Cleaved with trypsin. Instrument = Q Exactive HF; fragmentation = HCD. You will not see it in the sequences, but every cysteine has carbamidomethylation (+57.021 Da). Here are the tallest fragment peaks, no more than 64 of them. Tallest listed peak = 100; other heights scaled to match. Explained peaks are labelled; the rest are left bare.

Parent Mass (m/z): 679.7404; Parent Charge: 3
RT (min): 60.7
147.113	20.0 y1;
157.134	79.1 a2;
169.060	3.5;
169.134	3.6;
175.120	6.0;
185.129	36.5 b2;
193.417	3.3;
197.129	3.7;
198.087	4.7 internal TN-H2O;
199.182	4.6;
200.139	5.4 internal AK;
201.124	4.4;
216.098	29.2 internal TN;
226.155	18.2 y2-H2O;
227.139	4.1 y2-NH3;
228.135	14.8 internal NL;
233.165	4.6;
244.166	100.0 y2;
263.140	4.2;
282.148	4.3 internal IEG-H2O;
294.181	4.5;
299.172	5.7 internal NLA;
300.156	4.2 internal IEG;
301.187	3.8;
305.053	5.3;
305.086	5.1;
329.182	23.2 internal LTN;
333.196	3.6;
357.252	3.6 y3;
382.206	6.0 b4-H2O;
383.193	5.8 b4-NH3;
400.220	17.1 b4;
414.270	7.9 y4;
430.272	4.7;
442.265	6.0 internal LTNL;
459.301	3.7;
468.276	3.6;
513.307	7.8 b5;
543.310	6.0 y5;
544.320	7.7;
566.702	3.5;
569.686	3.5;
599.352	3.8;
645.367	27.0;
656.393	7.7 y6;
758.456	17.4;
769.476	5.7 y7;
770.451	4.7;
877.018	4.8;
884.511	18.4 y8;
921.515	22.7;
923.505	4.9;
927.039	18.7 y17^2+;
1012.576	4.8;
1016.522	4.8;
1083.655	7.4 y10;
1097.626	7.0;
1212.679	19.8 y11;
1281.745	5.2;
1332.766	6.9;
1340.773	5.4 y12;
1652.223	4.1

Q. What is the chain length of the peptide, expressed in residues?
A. 19 amino acid residues.

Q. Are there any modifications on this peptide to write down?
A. No, none.

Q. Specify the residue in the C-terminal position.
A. Lysine, written K.

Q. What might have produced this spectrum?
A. {"ALTNLALKEAKDLIEGLPK": "98%"}

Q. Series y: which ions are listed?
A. y1, y2, y3, y4, y5, y6, y7, y8, y10, y11, y12 and y17.